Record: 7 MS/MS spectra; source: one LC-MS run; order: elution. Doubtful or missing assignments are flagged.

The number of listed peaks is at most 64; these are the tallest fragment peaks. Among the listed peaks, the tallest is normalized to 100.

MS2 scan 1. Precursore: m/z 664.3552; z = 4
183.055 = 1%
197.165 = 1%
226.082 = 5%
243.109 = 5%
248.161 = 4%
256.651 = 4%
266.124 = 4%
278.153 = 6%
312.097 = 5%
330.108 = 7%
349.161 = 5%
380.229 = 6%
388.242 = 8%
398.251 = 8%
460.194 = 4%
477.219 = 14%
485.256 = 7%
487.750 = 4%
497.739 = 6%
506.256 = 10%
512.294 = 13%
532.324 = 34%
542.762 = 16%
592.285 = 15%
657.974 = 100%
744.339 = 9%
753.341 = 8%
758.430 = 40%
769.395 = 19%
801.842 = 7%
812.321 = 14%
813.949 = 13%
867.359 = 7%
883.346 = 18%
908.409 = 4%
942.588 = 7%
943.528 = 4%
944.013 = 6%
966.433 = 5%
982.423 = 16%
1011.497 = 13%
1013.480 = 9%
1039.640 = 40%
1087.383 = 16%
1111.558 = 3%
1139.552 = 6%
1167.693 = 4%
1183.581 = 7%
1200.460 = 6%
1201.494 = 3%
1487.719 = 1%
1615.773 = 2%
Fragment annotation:
| m/z | ion |
|---|---|
| 1039.640 | y9 |
| 758.430 | y13(2+) |
| 532.324 | y4 |
| 769.395 | b7 |
| 477.219 | QPNH internal |
| 512.294 | b5 |
| 813.949 | y14-17(2+) |
| 1011.497 | b9 |
| 506.256 | b9(2+) |
| 398.251 | b4 |
| 942.588 | y8 |
| 380.229 | PPGK internal |
| 1139.552 | b10 |
| 497.739 | b9-17(2+) |
| 243.109 | GAN internal |
| 349.161 | PNH internal |
| 256.651 | b5(2+) |
| 1167.693 | y10 |
| 1111.558 | a10 |
| 1615.773 | b14 |
| 1487.719 | b13 |
Ranking:
#1 RLGANQENQQPNHQPPGKKPFLR [strong, 90%]
Intensity explained: 43%; Source protein: Kinesin-like protein KIF20A (Kif20a, P97329)

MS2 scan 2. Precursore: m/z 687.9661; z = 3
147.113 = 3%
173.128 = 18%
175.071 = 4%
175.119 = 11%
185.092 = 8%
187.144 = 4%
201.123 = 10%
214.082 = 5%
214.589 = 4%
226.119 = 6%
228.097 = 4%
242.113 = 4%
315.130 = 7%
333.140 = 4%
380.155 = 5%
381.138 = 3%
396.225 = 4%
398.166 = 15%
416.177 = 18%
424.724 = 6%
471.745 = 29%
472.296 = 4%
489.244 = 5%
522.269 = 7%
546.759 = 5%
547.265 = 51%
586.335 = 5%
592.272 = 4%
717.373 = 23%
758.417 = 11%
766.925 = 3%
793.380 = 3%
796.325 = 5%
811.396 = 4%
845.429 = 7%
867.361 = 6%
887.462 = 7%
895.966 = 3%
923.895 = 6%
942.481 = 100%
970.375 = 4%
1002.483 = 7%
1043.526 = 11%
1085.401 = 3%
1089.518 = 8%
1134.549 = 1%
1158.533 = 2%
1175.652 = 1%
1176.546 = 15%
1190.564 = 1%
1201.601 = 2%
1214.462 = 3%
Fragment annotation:
| m/z | ion |
|---|---|
| 175.119 | y1 |
| 424.724 | y7(2+) |
| 546.759 | y9(2+) |
| 489.244 | y8(2+) |
| 970.375 | b8 |
| 1085.401 | b9 |
| 1214.462 | b10 |
Ranking:
#1 (pyro)-QRNTNEEDDEVREAMSR [strong, 90%]
Intensity explained: 7%; Source protein: Double-strand break repair protein MRE11 (Mre11, Q61216)

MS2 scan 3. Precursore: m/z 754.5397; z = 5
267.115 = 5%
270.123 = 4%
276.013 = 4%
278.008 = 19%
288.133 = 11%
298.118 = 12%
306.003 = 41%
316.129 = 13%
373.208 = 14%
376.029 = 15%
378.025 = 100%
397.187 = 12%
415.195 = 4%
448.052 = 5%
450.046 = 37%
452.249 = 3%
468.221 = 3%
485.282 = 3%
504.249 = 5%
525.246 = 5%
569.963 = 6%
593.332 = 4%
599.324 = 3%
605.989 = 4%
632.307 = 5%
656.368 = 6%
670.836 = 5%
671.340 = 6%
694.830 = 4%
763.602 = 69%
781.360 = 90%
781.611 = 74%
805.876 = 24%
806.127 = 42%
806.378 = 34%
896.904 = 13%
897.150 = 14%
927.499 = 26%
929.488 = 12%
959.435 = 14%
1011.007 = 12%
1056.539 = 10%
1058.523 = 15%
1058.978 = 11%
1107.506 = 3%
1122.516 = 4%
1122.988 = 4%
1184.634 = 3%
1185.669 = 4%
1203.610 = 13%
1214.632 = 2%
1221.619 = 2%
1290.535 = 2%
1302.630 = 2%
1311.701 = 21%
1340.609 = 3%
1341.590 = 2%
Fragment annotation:
| m/z | ion |
|---|---|
| 927.499 | y8 |
| 373.208 | y3 |
| 1203.610 | y10 |
| 1056.539 | y9 |
| 671.340 | y11(2+)+i |
| 504.249 | y4 |
| 670.836 | y11(2+) |
| 632.307 | y5 |
Ranking:
#1 ANTSSDLEKDDDAYKTEDSDDIHFEPVVQMPEK [strong, 90%]
Intensity explained: 10%; Source protein: E3 SUMO-protein ligase RanBP2 (Ranbp2, Q9ERU9)

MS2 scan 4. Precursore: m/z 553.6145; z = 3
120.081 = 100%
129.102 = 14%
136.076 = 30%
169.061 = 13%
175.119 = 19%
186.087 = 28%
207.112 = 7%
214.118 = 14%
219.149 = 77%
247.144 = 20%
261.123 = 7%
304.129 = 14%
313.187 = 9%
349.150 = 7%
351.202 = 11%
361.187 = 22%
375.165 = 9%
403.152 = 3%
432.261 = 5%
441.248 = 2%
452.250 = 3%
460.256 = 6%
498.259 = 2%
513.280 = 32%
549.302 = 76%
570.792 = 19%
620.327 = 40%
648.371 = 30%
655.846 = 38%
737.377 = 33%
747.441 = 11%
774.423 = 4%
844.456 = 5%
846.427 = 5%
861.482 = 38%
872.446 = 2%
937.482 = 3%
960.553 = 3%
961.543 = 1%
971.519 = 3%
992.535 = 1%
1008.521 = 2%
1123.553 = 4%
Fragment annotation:
| m/z | ion |
|---|---|
| 120.081 | imm. F |
| 620.327 | y10(2+) |
| 655.846 | y11(2+) |
| 737.377 | y12(2+) |
| 513.280 | y8(2+) |
| 136.076 | imm. Y |
| 186.087 | b2 |
| 570.792 | y9(2+) |
| 175.119 | y1 |
| 169.061 | b2-17 |
| 349.150 | b3 |
| 1123.553 | y9-17 |
| 774.423 | y6-17 |
| 937.482 | y7-17 |
| 1008.521 | y8-17 |
Ranking:
#1 ANYAVDAYFREALR [strong, 90%]
Intensity explained: 48%
Looks chimeric with: FVNVVPTFGK, 2+, precursor 554.31. Ions: b2 247.144, y3 351.202, b3 361.187, y4 452.250, b4 460.256, y5 549.302, y6 648.371, y7 747.441, y8 861.482, y9 960.553

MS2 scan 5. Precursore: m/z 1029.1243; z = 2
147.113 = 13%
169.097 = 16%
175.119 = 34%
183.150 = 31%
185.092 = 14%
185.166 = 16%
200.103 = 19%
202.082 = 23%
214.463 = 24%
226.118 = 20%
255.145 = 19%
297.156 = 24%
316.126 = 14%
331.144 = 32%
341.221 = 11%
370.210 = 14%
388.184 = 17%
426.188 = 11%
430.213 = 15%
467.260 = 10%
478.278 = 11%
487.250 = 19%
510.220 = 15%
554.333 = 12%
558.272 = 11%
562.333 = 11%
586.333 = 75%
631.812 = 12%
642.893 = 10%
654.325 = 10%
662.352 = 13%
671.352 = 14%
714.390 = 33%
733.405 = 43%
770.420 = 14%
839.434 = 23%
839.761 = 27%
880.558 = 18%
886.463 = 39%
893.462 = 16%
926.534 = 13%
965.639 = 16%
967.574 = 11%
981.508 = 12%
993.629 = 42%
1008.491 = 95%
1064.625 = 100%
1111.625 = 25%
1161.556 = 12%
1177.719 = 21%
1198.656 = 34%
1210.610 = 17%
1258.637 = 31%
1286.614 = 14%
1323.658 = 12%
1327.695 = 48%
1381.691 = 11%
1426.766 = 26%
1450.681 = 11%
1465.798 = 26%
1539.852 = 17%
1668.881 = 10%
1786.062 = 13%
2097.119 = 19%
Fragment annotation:
| m/z | ion |
|---|---|
| 1064.625 | y10 |
| 993.629 | b9 |
| 175.119 | y1 |
| 1177.719 | y11 |
| 255.145 | y2-17 |
| 370.210 | b3 |
| 1786.062 | b17 |
| 554.333 | b5 |
| 967.574 | y9 |
| 562.333 | y5-17 |
| 642.893 | b12(2+) |
Ranking:
#1 LQQLALGRLPPPPPPPLPR [strong, 90%]
Intensity explained: 20%; Source protein: RNA-binding protein 15 (Rbm15, Q0VBL3)

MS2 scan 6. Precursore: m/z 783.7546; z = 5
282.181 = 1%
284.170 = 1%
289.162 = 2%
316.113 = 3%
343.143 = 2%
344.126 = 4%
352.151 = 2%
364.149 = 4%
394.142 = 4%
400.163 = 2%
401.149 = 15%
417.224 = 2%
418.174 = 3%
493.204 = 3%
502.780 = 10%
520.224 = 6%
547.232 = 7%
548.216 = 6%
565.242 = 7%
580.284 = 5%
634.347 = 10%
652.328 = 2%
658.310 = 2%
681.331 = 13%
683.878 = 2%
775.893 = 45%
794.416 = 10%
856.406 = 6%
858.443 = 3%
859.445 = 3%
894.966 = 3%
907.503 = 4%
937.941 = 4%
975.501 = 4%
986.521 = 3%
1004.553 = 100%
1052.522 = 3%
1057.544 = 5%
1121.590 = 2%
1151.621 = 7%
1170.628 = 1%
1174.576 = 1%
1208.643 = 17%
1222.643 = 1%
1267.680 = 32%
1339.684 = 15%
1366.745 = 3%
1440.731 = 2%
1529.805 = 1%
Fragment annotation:
| m/z | ion |
|---|---|
| 856.406 | y15(2+) |
| 394.142 | b3 |
| 937.941 | y16(2+) |
| 493.204 | b4 |
| 652.328 | y11(2+) |
| 1174.576 | y10 |
Ranking:
#1 DFMVQGGDFSEGNGRGGESIYGGFFEDESFAVKHNK [weak, 60%]
Looks chimeric with: TFDEAASTYVPIAQQVEAFHK, 3+, precursor 784.72. Ions: y2 284.170, b3 364.149, y7 858.443, y9 1057.544, y10 1170.628, y11 1267.680, y12 1366.745, y13 1529.805

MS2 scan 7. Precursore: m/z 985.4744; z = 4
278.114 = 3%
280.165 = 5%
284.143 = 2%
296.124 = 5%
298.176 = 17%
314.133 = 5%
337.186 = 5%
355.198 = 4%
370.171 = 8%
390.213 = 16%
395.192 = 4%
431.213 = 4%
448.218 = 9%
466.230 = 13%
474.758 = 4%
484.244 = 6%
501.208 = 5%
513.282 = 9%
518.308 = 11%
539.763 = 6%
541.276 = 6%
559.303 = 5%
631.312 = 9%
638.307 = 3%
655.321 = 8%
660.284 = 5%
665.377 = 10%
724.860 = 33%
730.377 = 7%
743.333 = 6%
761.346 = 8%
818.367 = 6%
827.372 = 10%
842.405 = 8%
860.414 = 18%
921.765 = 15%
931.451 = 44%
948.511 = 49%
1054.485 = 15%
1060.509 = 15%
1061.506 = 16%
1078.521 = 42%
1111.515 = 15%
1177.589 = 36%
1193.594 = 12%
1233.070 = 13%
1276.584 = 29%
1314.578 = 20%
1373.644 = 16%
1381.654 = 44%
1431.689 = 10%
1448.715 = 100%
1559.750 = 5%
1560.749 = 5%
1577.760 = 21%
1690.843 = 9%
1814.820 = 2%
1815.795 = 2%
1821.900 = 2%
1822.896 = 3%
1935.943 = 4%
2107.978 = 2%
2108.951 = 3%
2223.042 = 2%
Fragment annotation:
| m/z | ion |
|---|---|
| 1448.715 | y12 |
| 948.511 | y7 |
| 1381.654 | y24(2+) |
| 931.451 | b9 |
| 1078.521 | b10 |
| 1177.589 | b11 |
| 724.860 | y12(2+) |
| 1276.584 | y22(2+) |
| 1577.760 | y13 |
| 860.414 | b8 |
| 298.176 | PIS internal |
| 390.213 | y3 |
| 1061.506 | b10-18+i |
| 1111.515 | y19(2+) |
| 1060.509 | b10-18 |
| 1054.485 | y18(2+) |
| 1233.070 | y21(2+) |
| 1193.594 | y9 |
| 518.308 | y4 |
| 1431.689 | y12-17 |
| 665.377 | y5 |
| 448.218 | b4 |
| 631.312 | PDTVAF internal |
| 1690.843 | y14 |
| 655.321 | PISGWN internal |
| 761.346 | b7 |
| 370.171 | PSAN internal |
| 842.405 | b8-18 |
| 484.244 | PDTVA internal |
| 541.276 | PISGW internal |
| 743.333 | b7-18 |
| 314.133 | PDT internal |
| 559.303 | PWFK internal |
| 280.165 | PIS-18 internal |
| 1560.749 | y13-18+i |
| 1559.750 | y13-18 |
| 296.124 | PDT-18 internal |
| 474.758 | y7(2+) |
| 1935.943 | y16 |
| 355.198 | PISG internal |
| 278.114 | YN internal |
| 1822.896 | y15+i |
| 2107.978 | y18 |
| 1821.900 | y15 |
Ranking:
#1 IGYNPDTVAFVPISGWNGDNMLEPSANMPWFKGWK [very strong, 99%]
Intensity explained: 83%; Source protein: Elongation factor 1-alpha 1 (Eef1a1, P10126)

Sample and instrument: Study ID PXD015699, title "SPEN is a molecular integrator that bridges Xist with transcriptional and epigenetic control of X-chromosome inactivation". Source organism: Mus musculus. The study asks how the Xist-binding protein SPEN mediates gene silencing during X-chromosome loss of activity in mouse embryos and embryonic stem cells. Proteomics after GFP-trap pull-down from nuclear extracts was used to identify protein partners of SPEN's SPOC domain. Sample details: material: nuclear extract; extract: GFP-trap immunoprecipitate. Proteolytic enzyme: trypsin. Instrument = Q Exactive HF-X; fragmentation = HCD.